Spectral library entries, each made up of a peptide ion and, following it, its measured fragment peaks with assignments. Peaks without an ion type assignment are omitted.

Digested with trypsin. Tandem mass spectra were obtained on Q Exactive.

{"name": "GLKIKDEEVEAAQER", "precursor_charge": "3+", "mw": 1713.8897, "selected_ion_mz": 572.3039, "MZ": [143.118, 158.093, 171.112, 175.119, 200.103, 201.087, 201.123, 217.082, 229.118, 242.187, 244.128, 245.076, 287.134, 299.208, 304.162, 394.281, 412.292, 415.194, 432.221, 486.234, 503.258, 574.295, 685.327, 703.336, 802.407, 913.494, 931.448, 1175.522], "abundance": [69, 11, 12, 55, 7, 9, 18, 9, 14, 9, 9, 13, 9, 8, 18, 9, 20, 13, 27, 8, 50, 100, 26, 95, 27, 13, 7, 10], "ion": ["a2", "y1-NH3", "b2", "y1", "internal-AQ", "internal-EA", "internal-EV-CO", "internal-DE-CO", "internal-EV", "internal-LK", "internal-KD", "internal-DE", "y2-NH3", "b3", "y2", "b4-H2O", "b4", "y3-NH3", "y3", "y4-NH3", "y4", "y5", "y6-H2O", "y6", "y7", "b8", "y8", "y10"]}
Confidence: 0.99